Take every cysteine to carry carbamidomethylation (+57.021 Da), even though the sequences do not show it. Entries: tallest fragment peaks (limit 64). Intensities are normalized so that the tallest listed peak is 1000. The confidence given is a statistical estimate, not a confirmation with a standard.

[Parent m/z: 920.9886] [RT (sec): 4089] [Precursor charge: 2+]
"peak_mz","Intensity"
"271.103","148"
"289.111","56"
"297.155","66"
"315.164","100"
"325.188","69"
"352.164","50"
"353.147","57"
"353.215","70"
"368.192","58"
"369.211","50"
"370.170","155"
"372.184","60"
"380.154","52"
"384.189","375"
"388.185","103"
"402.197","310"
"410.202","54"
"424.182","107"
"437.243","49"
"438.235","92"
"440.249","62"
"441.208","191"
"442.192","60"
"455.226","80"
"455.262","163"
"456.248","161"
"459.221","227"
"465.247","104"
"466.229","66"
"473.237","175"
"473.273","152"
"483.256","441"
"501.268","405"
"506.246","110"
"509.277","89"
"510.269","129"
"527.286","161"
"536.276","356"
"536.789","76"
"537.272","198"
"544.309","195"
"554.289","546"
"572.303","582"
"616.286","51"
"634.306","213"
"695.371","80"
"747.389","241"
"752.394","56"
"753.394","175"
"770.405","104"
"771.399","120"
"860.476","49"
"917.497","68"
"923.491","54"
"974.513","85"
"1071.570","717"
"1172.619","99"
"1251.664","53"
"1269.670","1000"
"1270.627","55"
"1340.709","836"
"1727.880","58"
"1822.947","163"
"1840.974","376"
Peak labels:
1269.67,y12
1340.71,y13
1071.57,y10
572.30,b6
554.29,b6-H2O
483.26,b5-H2O
501.27,b5
1840.97,parent
384.19,b4-H2O
402.20,b4
747.39,y6
634.31,y5
544.31,a6
527.29,y10-H2O 2+
473.27,a5
506.25,y4
770.41,b8
388.19,SNSV internal
315.16,b3
1172.62,y11
974.51,y9
325.19,PGGI internal
917.50,y8
297.16,b3-H2O
1727.88,y17
752.39,b8-H2O
410.20,PTPGG internal
1251.66,y12-H2O
616.29,y5-H2O
369.21,VAPT internal
860.48,y7
Top hit: LSNSVAPTPGGILQETEK (almost certain)
Mods: none; Chemical formula: C79H133N21O29; Calculated monoisotopic mass: 1839.9578 Da; Precursor error: +2.6 ppm; Matched intensity: 67%; Backbone bonds with an ion: 13 of 17; Protein: Heme A synthase-mitochondrial ferredoxin fusion protein (etp1, Q10361); Location: 75-92; Species: Schizosaccharomyces pombe; Neutral mass: 1839.963 Da

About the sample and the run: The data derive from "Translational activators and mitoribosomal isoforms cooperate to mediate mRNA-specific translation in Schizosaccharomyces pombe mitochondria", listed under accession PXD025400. The sample comes from Schizosaccharomyces pombe 927. Recorded for this sample: material: mitochondria; extract: anti-cMyc immunoprecipitate. Cleavage enzyme: trypsin. The instrument used was timsTOF Pro.